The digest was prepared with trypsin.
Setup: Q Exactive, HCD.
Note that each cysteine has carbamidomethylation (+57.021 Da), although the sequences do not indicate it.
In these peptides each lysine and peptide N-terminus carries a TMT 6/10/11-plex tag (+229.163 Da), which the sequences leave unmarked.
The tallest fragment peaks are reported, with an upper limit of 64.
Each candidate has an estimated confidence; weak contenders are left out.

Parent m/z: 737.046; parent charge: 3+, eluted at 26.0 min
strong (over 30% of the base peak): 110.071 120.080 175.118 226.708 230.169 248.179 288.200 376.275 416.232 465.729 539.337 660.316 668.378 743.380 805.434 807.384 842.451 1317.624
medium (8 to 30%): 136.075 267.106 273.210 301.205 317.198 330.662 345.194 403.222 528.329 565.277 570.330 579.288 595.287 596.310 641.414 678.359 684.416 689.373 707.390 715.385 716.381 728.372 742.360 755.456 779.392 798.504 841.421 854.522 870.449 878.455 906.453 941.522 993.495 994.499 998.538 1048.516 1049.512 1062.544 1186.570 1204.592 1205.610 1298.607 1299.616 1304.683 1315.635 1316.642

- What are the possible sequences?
  DAPM(ox)FVVGVNEHEYK
Probability: 99%

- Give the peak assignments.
  110.071: imm(H), 230.169: intact tag, 539.337: y(2), 120.080: imm(F), 668.378: y(3), 376.275: y(1), 743.380: b(5)-CH4SO, 842.451: b(6)-CH4SO, 660.316: b(4), 807.384: b(5), 416.232: b(2), 805.434: y(4), 403.222: y(4)++, 136.075: imm(Y), 345.194: b(1), 878.455: a(6), 1049.512: y(6) isotope, 1048.516: y(6), 998.538: b(8)-CH4SO, 941.522: b(7)-CH4SO, 1204.592: y(8), 1205.610: y(8) isotope, 1062.544: b(8), 906.453: b(6), 779.392: a(5), 317.198: a(1)
Apparently also in the isolation window: NIAIGGVQEEVYHPNALR (3+, m/z 737.07): 175.118: y(1), 288.200: y(2), 528.329: b(3), 570.330: y(5), 641.414: b(4), 707.390: y(6), 755.456: b(6), 854.522: b(7), 870.449: y(7)